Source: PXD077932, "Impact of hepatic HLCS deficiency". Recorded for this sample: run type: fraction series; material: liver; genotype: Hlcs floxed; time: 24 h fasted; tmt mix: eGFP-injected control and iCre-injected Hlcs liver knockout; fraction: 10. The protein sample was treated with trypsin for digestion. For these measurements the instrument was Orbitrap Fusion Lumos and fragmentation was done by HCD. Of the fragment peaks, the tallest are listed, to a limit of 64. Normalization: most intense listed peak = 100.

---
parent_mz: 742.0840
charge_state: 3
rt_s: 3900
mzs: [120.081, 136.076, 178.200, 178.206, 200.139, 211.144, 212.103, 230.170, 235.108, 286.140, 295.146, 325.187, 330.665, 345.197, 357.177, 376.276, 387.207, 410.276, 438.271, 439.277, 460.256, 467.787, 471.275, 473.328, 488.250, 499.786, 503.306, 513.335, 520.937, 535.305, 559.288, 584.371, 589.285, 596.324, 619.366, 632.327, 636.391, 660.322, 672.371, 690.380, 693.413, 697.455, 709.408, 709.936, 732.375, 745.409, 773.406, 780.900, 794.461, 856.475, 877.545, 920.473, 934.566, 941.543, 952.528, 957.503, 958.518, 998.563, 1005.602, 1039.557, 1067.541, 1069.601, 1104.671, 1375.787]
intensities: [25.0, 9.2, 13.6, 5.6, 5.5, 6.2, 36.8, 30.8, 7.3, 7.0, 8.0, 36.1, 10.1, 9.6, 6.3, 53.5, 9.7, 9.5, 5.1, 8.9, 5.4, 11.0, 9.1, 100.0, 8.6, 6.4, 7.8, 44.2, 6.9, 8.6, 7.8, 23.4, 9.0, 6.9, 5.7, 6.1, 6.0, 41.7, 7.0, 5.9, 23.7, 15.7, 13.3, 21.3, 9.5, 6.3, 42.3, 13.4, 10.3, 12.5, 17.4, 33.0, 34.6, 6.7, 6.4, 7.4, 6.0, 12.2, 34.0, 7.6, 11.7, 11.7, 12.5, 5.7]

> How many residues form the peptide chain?
Its length is 19 residues.

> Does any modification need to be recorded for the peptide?
Yes. What should be reported: oxidation on M15 and a TMT 6/10/11-plex tag on K19.

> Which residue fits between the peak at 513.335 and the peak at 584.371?
For a gap of 71.036, the match is alanine (A), with residue mass 71.037.

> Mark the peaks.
{"y1": 376.276, "y2": 513.335, "y3": 584.371, "y4": 697.455, "y6": 941.543, "y6++": 471.275, "y7": 998.563, "y7++": 499.786, "y8": 1069.601, "y8++": 535.305, "b2": 211.144, "b3": 325.187, "b4": 438.271, "b6": 672.371, "b9": 957.503, "y6-CH4SO": 877.545, "y6-CH4SO++": 439.277, "y7-CH4SO": 934.566, "y7-CH4SO++": 467.787, "y8-CH4SO": 1005.602, "y8-CH4SO++": 503.306, "y9-CH4SO": 1104.671, "y12-CH4SO": 1375.787, "a4": 410.276, "int(IGD)": 286.140, "int(AIGD)": 357.177, "int(PNIY)": 488.250, "int(PNIYA)": 559.288, "immonium Y": 136.076, "cleaved tag": 230.170}

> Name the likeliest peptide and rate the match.
IPNIYAIGDVVAGPM[Oxidation]LAHK[TMT6plex]
Conf.: 98%